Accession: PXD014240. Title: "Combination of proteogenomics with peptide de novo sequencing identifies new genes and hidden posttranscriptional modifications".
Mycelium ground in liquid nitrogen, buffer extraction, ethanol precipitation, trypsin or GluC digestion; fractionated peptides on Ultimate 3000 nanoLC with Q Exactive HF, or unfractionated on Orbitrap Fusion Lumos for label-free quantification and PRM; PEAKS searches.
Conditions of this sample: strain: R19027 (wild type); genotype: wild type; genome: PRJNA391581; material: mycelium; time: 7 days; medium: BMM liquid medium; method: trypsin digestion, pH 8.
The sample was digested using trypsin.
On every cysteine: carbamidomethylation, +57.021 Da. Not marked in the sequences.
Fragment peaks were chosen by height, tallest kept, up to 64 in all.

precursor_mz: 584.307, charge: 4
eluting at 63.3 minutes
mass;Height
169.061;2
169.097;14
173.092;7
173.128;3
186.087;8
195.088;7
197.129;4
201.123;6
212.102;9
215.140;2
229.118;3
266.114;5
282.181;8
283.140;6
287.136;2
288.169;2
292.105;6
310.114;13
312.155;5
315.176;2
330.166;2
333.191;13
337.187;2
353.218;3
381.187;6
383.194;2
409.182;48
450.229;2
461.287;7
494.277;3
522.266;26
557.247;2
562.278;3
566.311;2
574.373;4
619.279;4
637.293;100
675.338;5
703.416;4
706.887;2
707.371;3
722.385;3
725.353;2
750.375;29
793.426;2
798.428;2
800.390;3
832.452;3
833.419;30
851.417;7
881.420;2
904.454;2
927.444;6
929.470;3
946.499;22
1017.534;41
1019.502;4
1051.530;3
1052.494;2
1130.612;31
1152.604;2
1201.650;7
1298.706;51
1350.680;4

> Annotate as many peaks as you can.
333.191 = y(2); 461.287 = y(3); 574.373 = y(4); 703.416 = y(5); 832.452 = y(6); 946.499 = y(7); 1017.534 = y(8); 1130.612 = y(9); 1201.650 = y(10); 1298.706 = y(11); 706.887 = y(12)++; 195.088 = b(2); 310.114 = b(3); 409.182 = b(4); 522.266 = b(5); 637.293 = b(6); 750.375 = b(7); 851.417 = b(8); 929.470 = y(7)-NH3; 292.105 = b(3)-H2O; 619.279 = b(6)-H2O; 833.419 = b(8)-H2O; 904.454 = b(9)-H2O; 381.187 = a(4); 722.385 = a(7); 169.097 = internal PA; 173.092 = internal TA; 186.087 = internal AN; 197.129 = internal LT-H2O; 201.123 = internal LD-CO; 212.102 = internal NP; 215.140 = internal LT; 229.118 = internal LD; 282.181 = internal PAL; 283.140 = internal ANP; 287.136 = internal TAN; 312.155 = internal DLT-H2O; 330.166 = internal DLT; 353.218 = internal PALA

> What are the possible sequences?
1. HGDVLDLTANPALANEELKWK (confidence 99%)